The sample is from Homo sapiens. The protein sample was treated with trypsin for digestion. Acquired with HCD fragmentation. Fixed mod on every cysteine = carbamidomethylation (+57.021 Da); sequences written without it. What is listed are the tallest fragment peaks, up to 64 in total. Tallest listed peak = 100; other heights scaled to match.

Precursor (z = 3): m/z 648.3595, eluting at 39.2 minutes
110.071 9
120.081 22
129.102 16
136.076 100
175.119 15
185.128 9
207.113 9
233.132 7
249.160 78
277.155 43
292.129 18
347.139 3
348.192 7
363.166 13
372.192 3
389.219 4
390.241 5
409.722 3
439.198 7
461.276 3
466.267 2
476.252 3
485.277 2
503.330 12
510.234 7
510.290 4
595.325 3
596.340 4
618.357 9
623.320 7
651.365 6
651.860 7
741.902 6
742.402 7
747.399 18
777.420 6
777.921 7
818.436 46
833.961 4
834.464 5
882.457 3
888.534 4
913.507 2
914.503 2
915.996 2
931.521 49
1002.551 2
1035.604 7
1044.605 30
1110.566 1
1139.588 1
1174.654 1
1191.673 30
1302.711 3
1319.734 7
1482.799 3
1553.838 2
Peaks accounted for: 120.081 (imm F); 136.076 (imm Y); 175.119 (y1); 185.128 (internal IA); 249.160 (a2); 277.155 (b2); 292.129 (internal YQ); 348.192 (internal YIA); 363.166 (internal AYQ); 389.219 (internal QFL); 390.241 (b3); 409.722 (y7²⁺); 439.198 (internal YQF); 461.276 (b4); 466.267 (y8²⁺); 476.252 (internal IAYQ); 503.330 (y4); 510.234 (internal AYQF); 596.340 (y10²⁺); 618.357 (y5); 651.365 (y11-H2O²⁺); 651.860 (y11-NH3²⁺); 741.902 (y12²⁺); 742.402 (y12²⁺+i); 747.399 (y6); 777.420 (y13²⁺); 777.921 (y13²⁺+i); 818.436 (y7); 833.961 (y14²⁺); 834.464 (y14²⁺+i); 913.507 (y8-H2O); 914.503 (y8-NH3); 931.521 (y8); 1044.605 (y9); 1174.654 (y10-NH3); 1191.673 (y10); 1302.711 (y11-NH3); 1319.734 (y11); 1482.799 (y12); 1553.838 (y13)
Peptide call: LYIAYQFLLAEDTKVR 99%
Modified residues: none
Theoretical neutral mass: 1942.0564 Da
Precursor error: +0.1 ppm
Matched intensity: 88%
Cleavages seen: 12 of 15
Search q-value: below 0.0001
From protein: Structural maintenance of chromosomes protein 2 (SMC2, O95347)
Organism: Homo sapiens
Precursor neutral mass: 1942.057 Da